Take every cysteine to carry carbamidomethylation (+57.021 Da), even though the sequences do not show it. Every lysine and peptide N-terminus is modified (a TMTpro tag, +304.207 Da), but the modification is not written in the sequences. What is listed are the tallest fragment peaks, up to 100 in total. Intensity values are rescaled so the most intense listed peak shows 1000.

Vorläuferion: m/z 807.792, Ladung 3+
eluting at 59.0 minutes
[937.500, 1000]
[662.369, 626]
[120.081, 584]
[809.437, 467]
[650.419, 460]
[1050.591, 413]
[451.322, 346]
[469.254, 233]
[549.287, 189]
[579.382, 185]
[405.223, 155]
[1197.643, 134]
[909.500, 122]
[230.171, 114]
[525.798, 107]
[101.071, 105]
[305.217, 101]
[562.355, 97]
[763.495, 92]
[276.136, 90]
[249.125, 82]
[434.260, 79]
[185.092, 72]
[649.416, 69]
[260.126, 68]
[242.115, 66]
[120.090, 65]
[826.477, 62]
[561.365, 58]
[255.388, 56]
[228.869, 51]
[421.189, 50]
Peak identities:
ion	m/z
y1	451.322
y2	579.382
y3	650.419
b1	434.260
b2	549.287
b3	662.369
b4	809.437
b5	937.500
b6	1050.591
b7	1197.643
y2-NH3	562.355
a5	909.500
int. TSA-H2O	242.115
int. FT	249.125
int. TSA	260.126
int. FQ	276.136
immonium Q	101.071
immonium F	120.081
cleaved tag	305.217
Sequences that fit:
1. EDLFQIFTTSATLAQK	very high
Modified residues: only the fixed ones | Intensity explained: 81% | Bond coverage: 10 of 15 | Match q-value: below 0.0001 | Source protein: Inactive tyrosine-protein kinase PEAK1 (Peak1, Q69Z38) | Location: 1661-1676

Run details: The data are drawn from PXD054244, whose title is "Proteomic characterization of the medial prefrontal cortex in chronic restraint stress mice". Species sampled: Mus musculus. Recorded for this sample: material: medial prefrontal cortex. Digest: trypsin. Acquired on Orbitrap Fusion Lumos.